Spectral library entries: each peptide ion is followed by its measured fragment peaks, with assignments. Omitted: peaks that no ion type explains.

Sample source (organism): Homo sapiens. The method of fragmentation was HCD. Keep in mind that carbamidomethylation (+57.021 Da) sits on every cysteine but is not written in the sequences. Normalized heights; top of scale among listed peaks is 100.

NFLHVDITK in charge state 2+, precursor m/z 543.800
110.07[28](Imm-H) 120.08[45](Imm-F) 129.10[26](y1-H2O) 130.09[20](y1-NH3) 147.11[29](y1) 209.14[7](int HV-CO) 230.15[8](y2-H2O) 234.12[100](a2)
237.13[10](int HV) 245.09[5](b2-NH3) 248.16[29](y2) 251.15[16](int LH) 262.12[40](b2) 350.22[8](int LHV) 352.16[21](int HVD) 356.70[20](y6^2)
361.24[18](y3) 375.20[19](b3) 413.25[13](y7^2) 465.25[30](int LHVD) 476.27[25](y4) 484.26[4](a4) 486.78[6](y8^2) 495.24[4](b4-NH3)
512.26[14](b4) 535.29[9](prec-NH3^2) 575.34[36](y5) 611.33[9](b5) 694.39[4](y6-H2O) 709.32[5](b6-NH3) 712.40[63](y6) 726.36[19](b6)
825.48[34](y7) 839.44[8](b7)
Match probability: 0.99

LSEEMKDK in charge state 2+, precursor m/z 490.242
129.10[46](y1-H2O) 130.09[18](y1-NH3) 147.11[22](y1) 173.13[39](a2) 183.11[6](b2-H2O) 199.07[6](int SE-H2O) 201.12[19](b2) 217.08[8](int SE)
244.13[6](y2-H2O) 259.09[6](int EE) 260.14[9](int MK) 262.14[22](y2) 346.12[19](int SEE) 381.18[19](y6-H2O^2) 390.24[9](y3) 433.70[10](y7^2)
521.28[18](y4) 632.30[10](y5-H2O) 650.32[23](y5) 761.36[7](y6-H2O) 779.36[54](y6) 866.39[100](y7)
Match probability: 0.99